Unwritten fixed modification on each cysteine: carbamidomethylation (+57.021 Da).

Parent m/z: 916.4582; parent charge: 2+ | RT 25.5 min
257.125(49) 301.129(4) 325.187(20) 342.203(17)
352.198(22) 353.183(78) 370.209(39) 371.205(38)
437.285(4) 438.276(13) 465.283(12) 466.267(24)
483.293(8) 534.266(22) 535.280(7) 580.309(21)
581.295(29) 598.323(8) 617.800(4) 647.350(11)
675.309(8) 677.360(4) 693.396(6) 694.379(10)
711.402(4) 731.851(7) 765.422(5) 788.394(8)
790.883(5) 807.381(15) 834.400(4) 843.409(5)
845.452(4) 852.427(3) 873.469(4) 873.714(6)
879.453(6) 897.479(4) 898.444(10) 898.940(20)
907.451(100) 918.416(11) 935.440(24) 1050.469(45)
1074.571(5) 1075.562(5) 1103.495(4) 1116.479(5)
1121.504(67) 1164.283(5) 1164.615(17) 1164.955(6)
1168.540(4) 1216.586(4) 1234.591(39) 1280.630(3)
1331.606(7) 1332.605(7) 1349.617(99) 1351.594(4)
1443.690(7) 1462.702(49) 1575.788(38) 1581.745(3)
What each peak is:
371.205: y3 +HSK
534.266: y4 +Y
647.350: y5 +L
807.381: y6 +C
935.440: y7 +Q
1050.469: y8 +D
1121.504: y9 +A
1234.591: y10 +L
617.800: y10 2+
1349.617: y11 +D
675.309: y11 2+
1462.702: y12 +I
731.851: y12 2+
1575.788: y13 +L
788.394: y13 2+
852.427: y14 2+ +Q
257.125: b2 +QQ
370.209: b3 +L
483.293: b4 +I
598.323: b5 +D
711.402: b6 +L
843.409: b14 2+
918.416: y7-NH3
1103.495: y9-H2O
1216.586: y10-H2O
1331.606: y11-H2O
352.198: b3-H2O
353.183: b3-NH3
465.283: b4-H2O
466.267: b4-NH3
580.309: b5-H2O
581.295: b5-NH3
693.396: b6-H2O
694.379: b6-NH3
765.422: b7-NH3
879.453: b8-H2O
1168.540: b10-NH3
1280.630: b11-H2O
1443.690: b12-H2O
1581.745: b13-NH3
790.883: b13-H2O 2+
834.400: b14-H2O 2+
907.451: precursor-H2O 2+
301.129: int. YH
342.203: int. LID
1332.605: y11-H2O M+1
Plausible peptides: {"QQLIDLADQCLYHSK": "99%"}
Chemical formula: C79H126N22O26S
Calculated monoisotopic mass: 1830.8934 Da
Matched intensity: 87%
Neutral mass: 1830.902 Da

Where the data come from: The sample was taken from Myxococcus xanthus. Conditions of this sample: material: cells; treatment: biotin 100 µM and cephalexin 35 µg/ml; time: 4 h; medium: 1% CTT liquid medium; extract: streptavidin enrichment of biotinylated proteins, on-bead tryptic digest. The enzyme used for digestion was trypsin. Run on Orbitrap Exploris 480, fragmented with HCD.